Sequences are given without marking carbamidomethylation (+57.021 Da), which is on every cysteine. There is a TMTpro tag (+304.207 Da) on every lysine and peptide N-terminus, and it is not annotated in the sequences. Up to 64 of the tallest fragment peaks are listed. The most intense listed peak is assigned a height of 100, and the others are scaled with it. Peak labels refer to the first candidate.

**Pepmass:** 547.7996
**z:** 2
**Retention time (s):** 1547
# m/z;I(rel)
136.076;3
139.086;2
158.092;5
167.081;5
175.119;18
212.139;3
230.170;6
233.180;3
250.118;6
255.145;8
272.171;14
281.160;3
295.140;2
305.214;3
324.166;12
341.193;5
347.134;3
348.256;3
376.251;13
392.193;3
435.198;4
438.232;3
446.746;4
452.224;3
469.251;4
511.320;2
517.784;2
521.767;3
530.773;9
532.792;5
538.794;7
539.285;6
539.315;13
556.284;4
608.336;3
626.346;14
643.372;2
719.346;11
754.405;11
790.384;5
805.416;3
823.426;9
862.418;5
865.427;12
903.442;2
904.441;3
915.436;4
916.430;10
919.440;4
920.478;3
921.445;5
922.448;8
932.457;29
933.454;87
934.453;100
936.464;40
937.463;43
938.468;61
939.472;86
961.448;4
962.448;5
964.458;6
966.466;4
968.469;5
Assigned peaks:
175.119  y1
272.171  y2
341.193  y3
469.251  y4
556.284  y5
719.346  y6
376.251  b1
539.315  b2
626.346  b3
754.405  b4
823.426  b5
920.478  b6
158.092  y1-NH3
255.145  y2-NH3
324.166  y3-NH3
452.224  y4-NH3
608.336  b3-H2O
805.416  b5-H2O
348.256  a1
511.320  a2
538.794  precursor-H2O(2+)
539.285  precursor-NH3(2+)
295.140  internal QS(-h2o)P
136.076  immonium Y
305.214  tag ion
Top hit: AYSQS(-h2o)PR (90%)
Formula: C42[13C]7H76N12[15N]2O14; Theoretical neutral mass: 1093.5841 Da; Share of listed intensity explained: 23%; Cleavages seen: 6 of 6; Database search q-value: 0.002; Neutral mass: 1093.585 Da; Residues the ladder does not order: none

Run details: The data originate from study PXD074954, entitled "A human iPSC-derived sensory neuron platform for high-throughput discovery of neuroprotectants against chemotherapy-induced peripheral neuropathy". Sample: Homo sapiens. The study builds a human iPSC-derived sensory neuron model of paclitaxel-induced axon degeneration and screens kinase inhibitors for neuroprotection, identifying STE20 kinases (MAP4K4, MINK1, TNIK) as targets. This dataset holds the 24 high-pH reversed-phase fractions of one TMTpro 18plex phosphoproteome multiplex, in which the compared conditions are mixed within each run. Recorded for this sample: run type: fraction series; extract: Fe-NTA phosphopeptide enrichment; fraction: 23. Proteolysis: trypsin. Fragmentation: HCD; instrument: Orbitrap Ascend.